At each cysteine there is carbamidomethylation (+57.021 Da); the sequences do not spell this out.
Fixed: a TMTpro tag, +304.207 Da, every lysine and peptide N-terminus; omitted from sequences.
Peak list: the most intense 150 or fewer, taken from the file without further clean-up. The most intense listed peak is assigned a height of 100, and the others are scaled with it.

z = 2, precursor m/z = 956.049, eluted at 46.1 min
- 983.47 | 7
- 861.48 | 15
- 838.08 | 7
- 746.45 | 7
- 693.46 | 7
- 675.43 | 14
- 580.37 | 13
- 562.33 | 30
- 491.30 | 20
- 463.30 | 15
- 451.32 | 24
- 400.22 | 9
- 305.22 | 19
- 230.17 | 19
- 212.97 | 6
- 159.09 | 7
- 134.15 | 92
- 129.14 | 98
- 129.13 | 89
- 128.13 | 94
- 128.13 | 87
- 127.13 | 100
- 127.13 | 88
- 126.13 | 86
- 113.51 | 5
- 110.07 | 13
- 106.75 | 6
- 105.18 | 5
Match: WAIADAQSAIEK
Est. probability: 99%
Other contenders: -
Modified residues: only the fixed ones
Matched intensity: 93%
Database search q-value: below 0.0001
Precursor neutral mass: 1910.083 Da
Order not fixed by the main ion series: A6-A9
Fragment annotation:
- y1 +K, 451.32
- y2 +E, 580.37
- y3 +I, 693.46
- b1 +W, 491.30
- b2 +A, 562.33
- b3 +I, 675.43
- b4 +A, 746.45
- b5 +D, 861.48
- a1, 463.30
- int QSAI, 400.22
- W immonium, 159.09
- intact tag, 305.22
- reporter ion, 126.13
- reporter ion, 127.13
- reporter ion, 127.13
- reporter ion, 128.13
- reporter ion, 128.13
- reporter ion, 129.13
- reporter ion, 129.14
- reporter ion, 134.15

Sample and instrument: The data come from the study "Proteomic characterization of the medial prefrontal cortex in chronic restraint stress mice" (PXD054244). The biological source of the sample is Mus musculus. The sample: material: medial prefrontal cortex. Enzyme used for proteolysis: trypsin. These spectra were measured on Orbitrap Fusion Lumos.